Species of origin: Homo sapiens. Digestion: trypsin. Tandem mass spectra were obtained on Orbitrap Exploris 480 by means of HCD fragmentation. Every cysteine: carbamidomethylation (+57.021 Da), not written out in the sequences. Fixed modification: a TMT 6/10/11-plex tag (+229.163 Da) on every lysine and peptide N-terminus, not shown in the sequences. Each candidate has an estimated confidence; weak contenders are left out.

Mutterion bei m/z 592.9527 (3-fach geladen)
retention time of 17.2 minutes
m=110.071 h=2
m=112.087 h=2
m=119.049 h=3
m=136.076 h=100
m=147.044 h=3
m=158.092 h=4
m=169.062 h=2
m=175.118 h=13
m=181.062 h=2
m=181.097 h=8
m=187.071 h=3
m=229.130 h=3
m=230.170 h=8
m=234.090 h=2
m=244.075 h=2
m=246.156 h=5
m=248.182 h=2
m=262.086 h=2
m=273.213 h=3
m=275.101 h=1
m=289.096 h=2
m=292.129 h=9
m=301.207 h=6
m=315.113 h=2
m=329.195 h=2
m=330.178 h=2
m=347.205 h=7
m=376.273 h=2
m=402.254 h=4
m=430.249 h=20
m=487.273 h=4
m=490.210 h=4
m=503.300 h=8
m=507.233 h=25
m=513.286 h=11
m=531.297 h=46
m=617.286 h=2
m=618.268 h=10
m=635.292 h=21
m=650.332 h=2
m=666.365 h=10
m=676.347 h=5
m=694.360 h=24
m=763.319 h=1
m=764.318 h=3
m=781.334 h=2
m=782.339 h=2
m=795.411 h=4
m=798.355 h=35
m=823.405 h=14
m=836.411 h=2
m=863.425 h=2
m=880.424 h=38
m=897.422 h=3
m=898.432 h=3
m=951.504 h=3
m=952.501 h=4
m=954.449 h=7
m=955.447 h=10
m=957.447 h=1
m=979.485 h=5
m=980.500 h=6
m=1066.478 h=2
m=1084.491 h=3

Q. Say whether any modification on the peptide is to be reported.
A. No, none.

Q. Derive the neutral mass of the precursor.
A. Subtract 1.00728 from the m/z and multiply the result by 3: 1775.836 Da.

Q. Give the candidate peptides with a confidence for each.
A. AETYEGVYQCTAR, probability 99%

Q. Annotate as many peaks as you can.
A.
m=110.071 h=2 ?
m=112.087 h=2 Imm-R-NH3
m=119.049 h=3 ?
m=136.076 h=100 Imm-Y
m=147.044 h=3 ?
m=158.092 h=4 y1-NH3
m=169.062 h=2 internal-EG-H2O
m=175.118 h=13 y1
m=181.062 h=2 ?
m=181.097 h=8 ?
m=187.071 h=3 internal-EG
m=229.130 h=3 y2-NH3
m=230.170 h=8 cleaved tag
m=234.090 h=2 internal-CT-CO
m=244.075 h=2 internal-CT-H2O
m=246.156 h=5 y2
m=248.182 h=2 ?
m=262.086 h=2 internal-CT
m=273.213 h=3 a1
m=275.101 h=1 ?
m=289.096 h=2 internal-QC
m=292.129 h=9 internal-YQ
m=301.207 h=6 b1
m=315.113 h=2 ?
m=329.195 h=2 y3-H2O
m=330.178 h=2 y3-NH3
m=347.205 h=7 y3
m=376.273 h=2 ?
m=402.254 h=4 a2
m=430.249 h=20 b2
m=487.273 h=4 ?
m=490.210 h=4 y4-NH3
m=503.300 h=8 a3
m=507.233 h=25 y4
m=513.286 h=11 b3-H2O
m=531.297 h=46 b3
m=617.286 h=2 y5-H2O
m=618.268 h=10 y5-NH3
m=635.292 h=21 y5
m=650.332 h=2 ?
m=666.365 h=10 a4
m=676.347 h=5 b4-H2O
m=694.360 h=24 b4
m=763.319 h=1 ?
m=764.318 h=3 ?
m=781.334 h=2 y6-NH3
m=782.339 h=2 ?
m=795.411 h=4 a5
m=798.355 h=35 y6
m=823.405 h=14 b5
m=836.411 h=2 ?
m=863.425 h=2 ?
m=880.424 h=38 b6
m=897.422 h=3 y7
m=898.432 h=3 y7 M+1
m=951.504 h=3 a7
m=952.501 h=4 ?
m=954.449 h=7 y8
m=955.447 h=10 ?
m=957.447 h=1 ?
m=979.485 h=5 b7
m=980.500 h=6 ?
m=1066.478 h=2 ?
m=1084.491 h=3 ?

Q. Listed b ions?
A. b1, b2, b3, b4, b5, b6 and b7.

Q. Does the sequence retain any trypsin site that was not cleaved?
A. The peptide contains none.